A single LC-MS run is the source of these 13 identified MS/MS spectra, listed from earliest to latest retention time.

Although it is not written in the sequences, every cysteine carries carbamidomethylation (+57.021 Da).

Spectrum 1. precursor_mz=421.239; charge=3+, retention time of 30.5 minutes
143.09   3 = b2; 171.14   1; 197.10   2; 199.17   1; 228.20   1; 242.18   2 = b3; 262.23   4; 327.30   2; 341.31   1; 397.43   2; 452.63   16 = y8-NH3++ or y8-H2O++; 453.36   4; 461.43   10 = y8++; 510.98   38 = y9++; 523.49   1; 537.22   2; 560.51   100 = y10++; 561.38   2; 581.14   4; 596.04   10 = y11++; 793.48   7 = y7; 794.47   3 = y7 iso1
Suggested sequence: AAVVQPGQQHVK
Certainty: 99%
Calculated monoisotopic mass: 1260.6939 Da | Cleavages seen: 5 of 11

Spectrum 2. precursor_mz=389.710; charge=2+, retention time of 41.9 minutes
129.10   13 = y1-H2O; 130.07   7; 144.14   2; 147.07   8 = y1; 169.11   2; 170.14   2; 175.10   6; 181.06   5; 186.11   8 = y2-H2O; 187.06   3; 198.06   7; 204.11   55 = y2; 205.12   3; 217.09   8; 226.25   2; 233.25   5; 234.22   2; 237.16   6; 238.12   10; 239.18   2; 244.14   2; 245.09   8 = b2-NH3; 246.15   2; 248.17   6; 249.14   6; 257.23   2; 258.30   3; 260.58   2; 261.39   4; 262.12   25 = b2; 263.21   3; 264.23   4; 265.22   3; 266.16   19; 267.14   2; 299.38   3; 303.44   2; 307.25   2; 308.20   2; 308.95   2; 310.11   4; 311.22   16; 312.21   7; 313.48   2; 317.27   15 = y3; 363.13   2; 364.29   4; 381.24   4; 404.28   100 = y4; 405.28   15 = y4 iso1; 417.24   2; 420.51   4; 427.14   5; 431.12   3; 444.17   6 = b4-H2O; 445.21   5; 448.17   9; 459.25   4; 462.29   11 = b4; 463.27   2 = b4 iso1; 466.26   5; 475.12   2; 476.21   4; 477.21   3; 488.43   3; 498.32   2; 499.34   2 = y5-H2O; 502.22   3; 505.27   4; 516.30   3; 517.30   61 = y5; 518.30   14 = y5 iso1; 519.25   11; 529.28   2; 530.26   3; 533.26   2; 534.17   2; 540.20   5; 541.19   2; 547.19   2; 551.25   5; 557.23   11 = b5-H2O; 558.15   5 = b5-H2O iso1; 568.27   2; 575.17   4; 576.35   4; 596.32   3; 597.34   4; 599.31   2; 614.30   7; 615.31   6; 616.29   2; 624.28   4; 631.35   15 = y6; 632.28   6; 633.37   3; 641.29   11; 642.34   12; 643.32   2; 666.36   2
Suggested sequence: M[Oxidation]NLSIGK
Certainty: 99%
Calculated monoisotopic mass: 777.4055 Da | Cleavages seen: 6 of 6

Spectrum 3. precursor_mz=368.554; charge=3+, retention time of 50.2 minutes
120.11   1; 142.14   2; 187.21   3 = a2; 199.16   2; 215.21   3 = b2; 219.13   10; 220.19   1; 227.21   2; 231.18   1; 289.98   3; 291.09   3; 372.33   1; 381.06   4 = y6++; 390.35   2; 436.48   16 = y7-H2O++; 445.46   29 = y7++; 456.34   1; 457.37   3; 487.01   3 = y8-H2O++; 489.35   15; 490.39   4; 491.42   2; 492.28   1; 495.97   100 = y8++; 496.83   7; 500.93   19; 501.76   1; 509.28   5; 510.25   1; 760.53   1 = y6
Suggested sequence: ITEFIKPQK
Certainty: 98%
Calculated monoisotopic mass: 1102.6386 Da | Cleavages seen: 3 of 8

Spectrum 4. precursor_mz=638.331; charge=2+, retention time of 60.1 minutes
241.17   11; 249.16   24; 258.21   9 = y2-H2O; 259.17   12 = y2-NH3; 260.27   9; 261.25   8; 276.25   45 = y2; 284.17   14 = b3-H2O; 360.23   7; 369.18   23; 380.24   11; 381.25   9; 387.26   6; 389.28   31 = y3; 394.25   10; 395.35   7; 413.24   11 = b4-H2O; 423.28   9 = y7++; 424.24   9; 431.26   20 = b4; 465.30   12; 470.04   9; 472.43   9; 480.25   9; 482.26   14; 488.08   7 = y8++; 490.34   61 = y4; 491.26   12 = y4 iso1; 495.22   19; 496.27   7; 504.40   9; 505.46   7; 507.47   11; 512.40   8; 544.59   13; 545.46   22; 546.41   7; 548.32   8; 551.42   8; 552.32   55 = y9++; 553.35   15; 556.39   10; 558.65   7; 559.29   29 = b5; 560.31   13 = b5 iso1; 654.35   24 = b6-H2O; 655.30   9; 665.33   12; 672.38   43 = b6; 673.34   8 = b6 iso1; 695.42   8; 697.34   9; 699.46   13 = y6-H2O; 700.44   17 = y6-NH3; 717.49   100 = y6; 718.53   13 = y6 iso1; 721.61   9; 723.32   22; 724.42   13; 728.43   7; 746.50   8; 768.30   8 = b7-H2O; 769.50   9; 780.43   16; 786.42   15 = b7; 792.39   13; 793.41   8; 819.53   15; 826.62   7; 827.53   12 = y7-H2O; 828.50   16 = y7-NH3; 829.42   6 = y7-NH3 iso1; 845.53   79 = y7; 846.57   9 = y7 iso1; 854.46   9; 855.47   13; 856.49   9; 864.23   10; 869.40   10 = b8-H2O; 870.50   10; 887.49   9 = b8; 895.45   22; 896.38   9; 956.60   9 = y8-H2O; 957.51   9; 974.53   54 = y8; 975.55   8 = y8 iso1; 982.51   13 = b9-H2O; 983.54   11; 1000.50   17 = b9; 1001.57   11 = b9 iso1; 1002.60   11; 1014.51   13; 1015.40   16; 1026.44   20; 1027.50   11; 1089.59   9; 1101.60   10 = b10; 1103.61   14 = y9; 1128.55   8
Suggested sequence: ATEEQLNTITR
Certainty: 99%
Calculated monoisotopic mass: 1274.6466 Da | Cleavages seen: 9 of 10

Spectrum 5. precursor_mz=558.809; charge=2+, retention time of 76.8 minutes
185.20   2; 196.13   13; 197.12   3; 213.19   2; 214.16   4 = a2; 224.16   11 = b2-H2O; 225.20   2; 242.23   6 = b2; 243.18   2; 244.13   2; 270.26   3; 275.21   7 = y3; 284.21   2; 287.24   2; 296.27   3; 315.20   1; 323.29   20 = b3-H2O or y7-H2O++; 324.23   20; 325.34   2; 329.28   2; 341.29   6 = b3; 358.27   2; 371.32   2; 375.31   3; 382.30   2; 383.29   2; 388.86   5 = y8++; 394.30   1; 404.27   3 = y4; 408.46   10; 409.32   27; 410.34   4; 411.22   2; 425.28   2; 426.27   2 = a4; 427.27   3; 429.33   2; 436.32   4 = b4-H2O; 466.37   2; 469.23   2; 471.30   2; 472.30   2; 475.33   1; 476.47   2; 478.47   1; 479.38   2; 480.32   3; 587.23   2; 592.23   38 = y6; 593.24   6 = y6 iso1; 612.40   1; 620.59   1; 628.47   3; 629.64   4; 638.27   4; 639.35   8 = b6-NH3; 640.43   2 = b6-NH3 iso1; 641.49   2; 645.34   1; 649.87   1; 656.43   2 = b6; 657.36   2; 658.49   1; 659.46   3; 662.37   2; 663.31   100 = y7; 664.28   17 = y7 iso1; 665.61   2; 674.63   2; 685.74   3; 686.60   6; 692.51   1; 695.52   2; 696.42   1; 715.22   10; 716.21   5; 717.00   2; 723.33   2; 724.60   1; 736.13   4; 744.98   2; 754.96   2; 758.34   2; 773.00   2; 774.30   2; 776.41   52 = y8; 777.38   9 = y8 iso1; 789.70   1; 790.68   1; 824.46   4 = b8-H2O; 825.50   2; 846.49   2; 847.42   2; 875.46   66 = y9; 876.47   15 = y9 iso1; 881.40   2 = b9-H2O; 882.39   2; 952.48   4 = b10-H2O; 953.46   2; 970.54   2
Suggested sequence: QIVIAMGEGAK
Certainty: 99%
Calculated monoisotopic mass: 1115.6009 Da | Cleavages seen: 7 of 10

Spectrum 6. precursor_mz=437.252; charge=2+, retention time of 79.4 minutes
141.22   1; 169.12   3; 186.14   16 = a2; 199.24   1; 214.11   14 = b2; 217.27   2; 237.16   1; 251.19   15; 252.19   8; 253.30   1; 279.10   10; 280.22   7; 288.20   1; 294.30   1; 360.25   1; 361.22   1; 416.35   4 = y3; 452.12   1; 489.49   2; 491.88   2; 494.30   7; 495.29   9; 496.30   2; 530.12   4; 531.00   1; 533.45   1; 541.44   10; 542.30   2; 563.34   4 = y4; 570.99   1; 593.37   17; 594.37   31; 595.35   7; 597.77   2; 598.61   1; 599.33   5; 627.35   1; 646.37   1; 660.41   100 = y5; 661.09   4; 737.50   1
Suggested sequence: NVPFQLR
Certainty: 95%
Calculated monoisotopic mass: 872.4868 Da | Cleavages seen: 3 of 6

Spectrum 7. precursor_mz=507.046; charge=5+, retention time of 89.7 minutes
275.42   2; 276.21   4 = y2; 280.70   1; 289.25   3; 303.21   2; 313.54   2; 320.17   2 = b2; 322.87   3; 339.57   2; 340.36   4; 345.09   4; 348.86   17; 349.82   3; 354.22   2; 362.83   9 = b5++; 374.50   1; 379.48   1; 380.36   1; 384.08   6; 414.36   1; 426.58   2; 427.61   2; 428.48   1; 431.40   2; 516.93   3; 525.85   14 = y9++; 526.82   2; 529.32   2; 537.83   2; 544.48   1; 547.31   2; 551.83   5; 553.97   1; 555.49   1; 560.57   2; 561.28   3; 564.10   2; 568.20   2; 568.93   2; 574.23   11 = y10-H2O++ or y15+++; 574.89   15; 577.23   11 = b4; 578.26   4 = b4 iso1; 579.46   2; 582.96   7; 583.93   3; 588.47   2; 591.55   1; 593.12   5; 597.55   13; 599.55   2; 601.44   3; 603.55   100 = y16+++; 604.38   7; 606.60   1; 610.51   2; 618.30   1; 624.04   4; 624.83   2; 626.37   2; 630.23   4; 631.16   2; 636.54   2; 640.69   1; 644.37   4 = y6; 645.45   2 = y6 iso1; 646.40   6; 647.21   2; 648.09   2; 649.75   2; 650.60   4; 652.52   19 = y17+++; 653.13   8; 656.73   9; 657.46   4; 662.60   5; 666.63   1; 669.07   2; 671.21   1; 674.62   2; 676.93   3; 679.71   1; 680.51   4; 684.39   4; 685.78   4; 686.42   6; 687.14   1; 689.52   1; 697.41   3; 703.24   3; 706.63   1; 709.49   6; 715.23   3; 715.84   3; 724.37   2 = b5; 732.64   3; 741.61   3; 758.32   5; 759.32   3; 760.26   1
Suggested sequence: YRQEFSGDHVFDYKDPASLTR
Certainty: 99%
Calculated monoisotopic mass: 2530.1877 Da | Cleavages seen: 6 of 20

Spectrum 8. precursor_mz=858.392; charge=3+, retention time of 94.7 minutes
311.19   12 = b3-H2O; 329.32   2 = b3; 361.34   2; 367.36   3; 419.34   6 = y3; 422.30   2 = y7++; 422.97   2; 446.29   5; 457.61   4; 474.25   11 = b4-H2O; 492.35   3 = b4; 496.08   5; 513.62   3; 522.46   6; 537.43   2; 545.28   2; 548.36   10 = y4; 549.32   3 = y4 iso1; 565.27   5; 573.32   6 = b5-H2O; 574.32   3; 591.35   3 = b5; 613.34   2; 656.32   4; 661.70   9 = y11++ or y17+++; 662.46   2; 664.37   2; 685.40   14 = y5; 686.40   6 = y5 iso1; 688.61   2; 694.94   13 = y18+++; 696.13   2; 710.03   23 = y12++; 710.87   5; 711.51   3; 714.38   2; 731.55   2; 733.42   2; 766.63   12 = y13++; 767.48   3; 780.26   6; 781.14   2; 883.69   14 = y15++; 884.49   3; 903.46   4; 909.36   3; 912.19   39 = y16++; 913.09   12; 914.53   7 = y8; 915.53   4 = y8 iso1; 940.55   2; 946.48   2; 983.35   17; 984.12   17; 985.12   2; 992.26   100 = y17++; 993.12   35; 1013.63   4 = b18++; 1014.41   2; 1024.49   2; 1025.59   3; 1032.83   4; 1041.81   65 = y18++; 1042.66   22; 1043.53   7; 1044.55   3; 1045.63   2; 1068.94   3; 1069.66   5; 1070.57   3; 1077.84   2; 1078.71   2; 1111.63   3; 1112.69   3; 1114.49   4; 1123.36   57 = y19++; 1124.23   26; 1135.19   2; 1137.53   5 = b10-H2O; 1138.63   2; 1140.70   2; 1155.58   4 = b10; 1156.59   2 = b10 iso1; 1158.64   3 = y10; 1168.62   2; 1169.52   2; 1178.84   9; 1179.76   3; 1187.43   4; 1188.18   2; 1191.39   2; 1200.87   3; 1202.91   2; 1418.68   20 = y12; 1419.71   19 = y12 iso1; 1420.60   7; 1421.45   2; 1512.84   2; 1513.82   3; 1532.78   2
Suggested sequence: EAQYVCGPHLPYDEASAHEMIR
Certainty: 99%
Calculated monoisotopic mass: 2572.1475 Da | Cleavages seen: 13 of 21

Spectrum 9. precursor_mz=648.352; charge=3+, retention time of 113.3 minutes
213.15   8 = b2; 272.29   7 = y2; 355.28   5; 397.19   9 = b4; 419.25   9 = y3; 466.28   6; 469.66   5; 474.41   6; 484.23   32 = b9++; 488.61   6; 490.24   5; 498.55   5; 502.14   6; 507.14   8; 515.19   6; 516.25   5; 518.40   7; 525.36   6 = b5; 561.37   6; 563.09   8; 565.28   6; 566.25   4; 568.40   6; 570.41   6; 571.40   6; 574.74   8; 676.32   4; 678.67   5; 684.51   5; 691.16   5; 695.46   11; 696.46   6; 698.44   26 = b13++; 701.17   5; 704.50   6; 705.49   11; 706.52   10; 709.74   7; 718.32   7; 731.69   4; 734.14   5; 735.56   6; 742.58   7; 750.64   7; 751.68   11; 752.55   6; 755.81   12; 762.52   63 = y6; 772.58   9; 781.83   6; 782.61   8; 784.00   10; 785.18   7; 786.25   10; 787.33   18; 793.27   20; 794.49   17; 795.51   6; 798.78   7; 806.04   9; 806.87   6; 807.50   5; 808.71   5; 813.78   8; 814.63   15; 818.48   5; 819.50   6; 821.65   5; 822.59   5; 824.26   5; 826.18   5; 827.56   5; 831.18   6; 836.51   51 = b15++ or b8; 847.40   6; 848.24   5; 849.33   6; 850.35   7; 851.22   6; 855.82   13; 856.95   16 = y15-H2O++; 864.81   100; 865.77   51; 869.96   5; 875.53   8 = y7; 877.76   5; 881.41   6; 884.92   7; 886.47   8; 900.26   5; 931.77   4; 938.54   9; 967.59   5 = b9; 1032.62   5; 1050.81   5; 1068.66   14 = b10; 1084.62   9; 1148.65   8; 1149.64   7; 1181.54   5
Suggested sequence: LVALKPDVMTLDVEM[Oxidation]PR
Certainty: 99%
Calculated monoisotopic mass: 1942.0268 Da | Cleavages seen: 9 of 16

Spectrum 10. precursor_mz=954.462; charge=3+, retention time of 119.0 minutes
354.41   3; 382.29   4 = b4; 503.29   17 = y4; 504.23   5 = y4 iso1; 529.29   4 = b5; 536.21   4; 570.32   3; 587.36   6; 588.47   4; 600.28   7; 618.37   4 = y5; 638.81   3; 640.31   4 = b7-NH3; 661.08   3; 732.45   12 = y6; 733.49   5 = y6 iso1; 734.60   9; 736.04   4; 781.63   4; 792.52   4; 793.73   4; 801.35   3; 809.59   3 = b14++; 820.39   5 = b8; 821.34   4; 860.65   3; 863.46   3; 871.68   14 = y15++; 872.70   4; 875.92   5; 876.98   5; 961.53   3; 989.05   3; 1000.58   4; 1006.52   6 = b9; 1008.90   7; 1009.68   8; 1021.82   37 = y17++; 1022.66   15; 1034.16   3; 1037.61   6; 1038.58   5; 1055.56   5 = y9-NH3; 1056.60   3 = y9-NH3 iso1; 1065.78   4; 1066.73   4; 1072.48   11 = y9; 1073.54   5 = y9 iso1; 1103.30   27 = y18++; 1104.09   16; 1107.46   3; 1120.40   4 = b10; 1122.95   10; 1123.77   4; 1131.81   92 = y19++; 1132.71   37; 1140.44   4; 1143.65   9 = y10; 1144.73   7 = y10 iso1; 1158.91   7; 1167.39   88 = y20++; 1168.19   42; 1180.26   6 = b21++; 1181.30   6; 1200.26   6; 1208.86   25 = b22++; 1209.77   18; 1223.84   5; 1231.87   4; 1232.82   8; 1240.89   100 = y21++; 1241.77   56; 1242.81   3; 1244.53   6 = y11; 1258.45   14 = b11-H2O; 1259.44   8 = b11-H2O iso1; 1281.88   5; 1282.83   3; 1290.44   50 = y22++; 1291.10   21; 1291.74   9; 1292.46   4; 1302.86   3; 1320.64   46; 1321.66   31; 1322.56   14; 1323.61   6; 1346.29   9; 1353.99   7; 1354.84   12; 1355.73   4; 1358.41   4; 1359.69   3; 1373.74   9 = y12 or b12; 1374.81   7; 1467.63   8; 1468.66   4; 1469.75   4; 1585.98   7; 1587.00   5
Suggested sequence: GPQVM[Oxidation]AGYWNRPDETAQVLNDGWLK
Certainty: 99%
Calculated monoisotopic mass: 2860.3603 Da | Cleavages seen: 15 of 24

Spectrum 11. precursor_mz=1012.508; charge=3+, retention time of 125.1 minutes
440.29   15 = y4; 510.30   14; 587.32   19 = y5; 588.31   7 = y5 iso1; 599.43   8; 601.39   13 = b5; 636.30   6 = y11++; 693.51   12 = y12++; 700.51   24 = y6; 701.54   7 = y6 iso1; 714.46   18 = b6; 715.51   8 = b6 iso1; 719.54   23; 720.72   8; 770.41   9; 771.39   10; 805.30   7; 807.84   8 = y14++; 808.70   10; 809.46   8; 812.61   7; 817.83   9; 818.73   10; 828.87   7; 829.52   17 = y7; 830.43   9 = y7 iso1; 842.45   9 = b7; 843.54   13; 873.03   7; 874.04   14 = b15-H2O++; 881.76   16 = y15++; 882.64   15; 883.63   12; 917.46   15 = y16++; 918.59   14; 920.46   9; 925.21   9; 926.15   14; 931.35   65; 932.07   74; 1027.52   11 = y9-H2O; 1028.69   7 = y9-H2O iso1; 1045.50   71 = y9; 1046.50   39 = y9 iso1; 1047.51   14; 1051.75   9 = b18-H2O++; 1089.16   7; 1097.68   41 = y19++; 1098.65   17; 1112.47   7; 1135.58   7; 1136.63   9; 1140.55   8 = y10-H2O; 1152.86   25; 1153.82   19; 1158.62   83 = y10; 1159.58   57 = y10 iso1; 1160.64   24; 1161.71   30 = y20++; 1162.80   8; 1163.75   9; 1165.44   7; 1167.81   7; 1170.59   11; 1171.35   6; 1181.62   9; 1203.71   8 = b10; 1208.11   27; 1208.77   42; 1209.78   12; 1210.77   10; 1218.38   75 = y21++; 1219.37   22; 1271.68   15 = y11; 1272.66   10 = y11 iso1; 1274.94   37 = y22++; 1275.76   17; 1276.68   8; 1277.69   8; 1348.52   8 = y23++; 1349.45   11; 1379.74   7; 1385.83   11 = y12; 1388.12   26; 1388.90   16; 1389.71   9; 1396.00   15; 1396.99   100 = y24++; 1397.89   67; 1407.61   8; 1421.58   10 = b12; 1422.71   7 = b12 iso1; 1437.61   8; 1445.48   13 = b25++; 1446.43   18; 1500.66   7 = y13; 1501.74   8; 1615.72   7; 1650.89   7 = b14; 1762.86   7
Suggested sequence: DKPFIIQNCSAFNDNLLESELFGHVK
Certainty: 99%
Calculated monoisotopic mass: 3034.4859 Da | Cleavages seen: 19 of 25

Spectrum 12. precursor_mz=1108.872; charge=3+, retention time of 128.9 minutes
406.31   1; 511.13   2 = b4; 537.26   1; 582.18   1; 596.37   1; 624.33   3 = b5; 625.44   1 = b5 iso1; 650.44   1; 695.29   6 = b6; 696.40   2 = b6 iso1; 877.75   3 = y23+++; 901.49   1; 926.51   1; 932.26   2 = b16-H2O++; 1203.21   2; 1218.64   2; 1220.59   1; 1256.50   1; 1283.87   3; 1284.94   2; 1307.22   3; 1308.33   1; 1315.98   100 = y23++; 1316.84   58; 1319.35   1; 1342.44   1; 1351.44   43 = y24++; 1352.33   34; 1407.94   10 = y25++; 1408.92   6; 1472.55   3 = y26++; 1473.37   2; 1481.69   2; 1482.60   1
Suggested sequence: AFYEIAPQTDLWILYGSTEAEPM[Oxidation]AHIEGR
Certainty: 90%
Calculated monoisotopic mass: 3323.5809 Da | Cleavages seen: 4 of 28

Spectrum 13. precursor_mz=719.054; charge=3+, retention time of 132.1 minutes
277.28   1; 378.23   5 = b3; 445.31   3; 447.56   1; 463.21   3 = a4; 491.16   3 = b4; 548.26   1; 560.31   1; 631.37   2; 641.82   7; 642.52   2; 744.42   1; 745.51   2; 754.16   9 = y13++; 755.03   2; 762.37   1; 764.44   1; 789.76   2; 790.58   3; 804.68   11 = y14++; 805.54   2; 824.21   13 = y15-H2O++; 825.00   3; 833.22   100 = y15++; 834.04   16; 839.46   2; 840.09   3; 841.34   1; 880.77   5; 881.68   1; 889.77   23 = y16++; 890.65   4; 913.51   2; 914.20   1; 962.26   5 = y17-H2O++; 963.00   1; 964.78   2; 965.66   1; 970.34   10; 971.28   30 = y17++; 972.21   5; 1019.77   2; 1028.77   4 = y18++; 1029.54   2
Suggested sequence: VDYLGTIGTIVEISEAYRR
Certainty: 90%
Calculated monoisotopic mass: 2154.1321 Da | Cleavages seen: 6 of 18

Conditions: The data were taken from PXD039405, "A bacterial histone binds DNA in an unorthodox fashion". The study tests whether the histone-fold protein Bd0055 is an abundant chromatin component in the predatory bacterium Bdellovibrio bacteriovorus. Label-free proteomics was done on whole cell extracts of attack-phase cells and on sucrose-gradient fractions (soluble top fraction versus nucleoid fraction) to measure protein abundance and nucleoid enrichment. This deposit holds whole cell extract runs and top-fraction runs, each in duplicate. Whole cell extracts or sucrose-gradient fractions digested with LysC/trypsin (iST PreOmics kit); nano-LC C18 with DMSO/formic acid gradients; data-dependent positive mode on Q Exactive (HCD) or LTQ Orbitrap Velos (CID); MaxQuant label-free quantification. The peptides come from proteins digested with trypsin. How were the ions fragmented? By CID. Low-resolution MS/MS; allow 0.5 m/z on fragment masses.